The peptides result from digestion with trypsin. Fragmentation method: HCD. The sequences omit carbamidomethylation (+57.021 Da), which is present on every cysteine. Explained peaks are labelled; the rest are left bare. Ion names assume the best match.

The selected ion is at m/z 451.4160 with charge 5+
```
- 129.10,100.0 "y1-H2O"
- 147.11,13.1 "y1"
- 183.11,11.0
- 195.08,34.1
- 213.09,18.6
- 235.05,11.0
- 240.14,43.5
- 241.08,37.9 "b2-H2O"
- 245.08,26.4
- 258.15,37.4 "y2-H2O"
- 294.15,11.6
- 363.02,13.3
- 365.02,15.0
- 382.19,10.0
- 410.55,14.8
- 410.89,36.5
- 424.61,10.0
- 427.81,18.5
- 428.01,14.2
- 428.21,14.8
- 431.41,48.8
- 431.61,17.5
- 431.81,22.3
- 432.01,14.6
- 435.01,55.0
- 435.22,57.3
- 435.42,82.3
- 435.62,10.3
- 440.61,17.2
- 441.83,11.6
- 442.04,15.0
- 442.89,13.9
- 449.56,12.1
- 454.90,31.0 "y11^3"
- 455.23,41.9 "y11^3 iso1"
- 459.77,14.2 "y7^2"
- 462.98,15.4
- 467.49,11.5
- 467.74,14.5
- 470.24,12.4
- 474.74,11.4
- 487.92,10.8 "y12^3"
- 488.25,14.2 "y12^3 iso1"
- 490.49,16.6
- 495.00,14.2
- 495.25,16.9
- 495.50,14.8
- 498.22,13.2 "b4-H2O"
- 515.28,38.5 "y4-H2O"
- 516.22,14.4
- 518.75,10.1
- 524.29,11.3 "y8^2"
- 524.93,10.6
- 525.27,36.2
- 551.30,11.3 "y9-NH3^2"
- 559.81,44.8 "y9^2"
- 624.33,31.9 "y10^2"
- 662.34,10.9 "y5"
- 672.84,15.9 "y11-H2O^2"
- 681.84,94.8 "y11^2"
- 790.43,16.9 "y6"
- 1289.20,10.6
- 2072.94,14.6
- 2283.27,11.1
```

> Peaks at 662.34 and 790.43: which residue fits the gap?
The step is 128.09; lysine (K) has residue mass 128.09 and matches it.

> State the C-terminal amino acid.
Lysine (K)

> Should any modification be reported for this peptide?
Yes, specifically oxidation on M5.

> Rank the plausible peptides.
EEEKM[+15.9949]EVDEAEKKEEKEK 0.99

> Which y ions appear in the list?
y1, y5, y6, y7, y8, y9, y10, y11 and y12.